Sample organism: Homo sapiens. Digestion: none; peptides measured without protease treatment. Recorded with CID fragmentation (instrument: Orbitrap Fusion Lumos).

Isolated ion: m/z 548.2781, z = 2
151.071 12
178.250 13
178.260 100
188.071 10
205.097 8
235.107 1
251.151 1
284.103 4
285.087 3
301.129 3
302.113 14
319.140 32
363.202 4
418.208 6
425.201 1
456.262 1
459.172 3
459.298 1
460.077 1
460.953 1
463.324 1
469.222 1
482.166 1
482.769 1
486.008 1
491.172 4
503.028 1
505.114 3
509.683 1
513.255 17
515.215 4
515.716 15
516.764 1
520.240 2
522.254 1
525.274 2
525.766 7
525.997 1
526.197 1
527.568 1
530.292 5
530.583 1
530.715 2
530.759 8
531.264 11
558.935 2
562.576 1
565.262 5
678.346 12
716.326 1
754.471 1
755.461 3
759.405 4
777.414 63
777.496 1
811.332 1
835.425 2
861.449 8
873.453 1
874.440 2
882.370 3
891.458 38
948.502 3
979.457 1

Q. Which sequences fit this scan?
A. {"FSKSDLVNW": 0.99}

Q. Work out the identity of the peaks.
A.
mz,ion
205.097,y1
235.107,b2
301.129,y2-H2O
302.113,y2-NH3
319.140,y2
363.202,b3
418.208,y3
565.262,b5
678.346,b6
716.326,y6-NH3
759.405,b7-H2O
777.414,b7
861.449,y7
873.453,b8-H2O
891.458,b8

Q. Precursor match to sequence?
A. The deviation from the calculated m/z of 548.2771 is +1.8 ppm.

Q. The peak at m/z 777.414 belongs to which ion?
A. Ion: b7. m/z: 777.414. Corresponds to the first 7 residues (FSKSDLV), charge 1+.

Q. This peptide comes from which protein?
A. Nardilysin (NRDC, O43847), residues 1063 to 1071.